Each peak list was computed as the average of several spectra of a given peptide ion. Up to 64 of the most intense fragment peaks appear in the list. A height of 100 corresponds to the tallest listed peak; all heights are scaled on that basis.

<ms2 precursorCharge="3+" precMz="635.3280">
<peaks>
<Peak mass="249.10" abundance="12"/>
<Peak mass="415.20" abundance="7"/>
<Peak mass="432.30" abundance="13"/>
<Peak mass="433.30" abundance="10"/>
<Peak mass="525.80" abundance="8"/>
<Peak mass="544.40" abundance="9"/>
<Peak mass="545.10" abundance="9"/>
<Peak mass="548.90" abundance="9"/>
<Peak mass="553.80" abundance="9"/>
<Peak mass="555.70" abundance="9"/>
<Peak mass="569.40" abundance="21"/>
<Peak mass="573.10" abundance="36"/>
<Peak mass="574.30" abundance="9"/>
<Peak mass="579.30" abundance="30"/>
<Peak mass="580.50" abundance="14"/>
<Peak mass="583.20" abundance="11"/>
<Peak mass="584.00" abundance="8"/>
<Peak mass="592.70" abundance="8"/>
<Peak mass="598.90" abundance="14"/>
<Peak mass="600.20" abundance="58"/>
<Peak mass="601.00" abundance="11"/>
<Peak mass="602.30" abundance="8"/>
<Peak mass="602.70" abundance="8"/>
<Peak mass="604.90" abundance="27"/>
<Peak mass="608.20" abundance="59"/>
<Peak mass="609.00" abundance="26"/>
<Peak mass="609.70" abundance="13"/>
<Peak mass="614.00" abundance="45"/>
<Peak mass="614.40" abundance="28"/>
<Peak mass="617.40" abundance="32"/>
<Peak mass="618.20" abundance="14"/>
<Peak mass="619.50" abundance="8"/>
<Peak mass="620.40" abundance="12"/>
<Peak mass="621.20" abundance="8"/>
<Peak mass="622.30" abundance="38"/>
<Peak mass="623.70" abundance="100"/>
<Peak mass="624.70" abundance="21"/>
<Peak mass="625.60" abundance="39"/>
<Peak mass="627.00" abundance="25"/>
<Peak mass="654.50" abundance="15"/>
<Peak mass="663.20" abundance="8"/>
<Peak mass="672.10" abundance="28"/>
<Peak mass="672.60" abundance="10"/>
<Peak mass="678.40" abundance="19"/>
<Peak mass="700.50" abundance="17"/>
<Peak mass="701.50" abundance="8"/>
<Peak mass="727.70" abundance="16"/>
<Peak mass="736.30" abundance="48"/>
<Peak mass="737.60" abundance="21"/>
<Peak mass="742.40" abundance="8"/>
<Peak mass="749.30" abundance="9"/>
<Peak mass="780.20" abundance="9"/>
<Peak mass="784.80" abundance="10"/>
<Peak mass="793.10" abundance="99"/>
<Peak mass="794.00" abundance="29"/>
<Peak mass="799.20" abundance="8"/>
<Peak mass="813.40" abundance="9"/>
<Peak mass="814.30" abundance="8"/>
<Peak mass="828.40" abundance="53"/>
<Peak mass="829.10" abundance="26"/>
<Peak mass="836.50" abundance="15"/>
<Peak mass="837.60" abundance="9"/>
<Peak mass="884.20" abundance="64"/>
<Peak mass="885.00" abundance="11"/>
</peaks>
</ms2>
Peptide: M(+15.99)TALEVVGNHSAVFVTGR, almost certain
Chemical formula: C82H134N24O26S; Protein's organism: Schizosaccharomyces pombe; Order not fixed by the main ion series: M1-T2, N9-H10, V15-R18
What each peak is: 432.30: y4, 579.30: y5, 678.40: y6, 749.30: y7, 836.50: y8, 544.40: y10^2+, 573.10: y11^2+, 622.30: y12^2+, 672.10: y13^2+, 736.30: y14^2+, 793.10: y15^2+, 828.40: y16^2+, 249.10: b2, 614.00: b12^2+, 742.40: b7-H2O, 525.80: b10-H2O^2+, 837.60: y8 isotope

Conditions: The sample is from Schizosaccharomyces pombe. MS/MS fragmentation: CID. Fragment masses are of low resolution, good to about 0.5 m/z.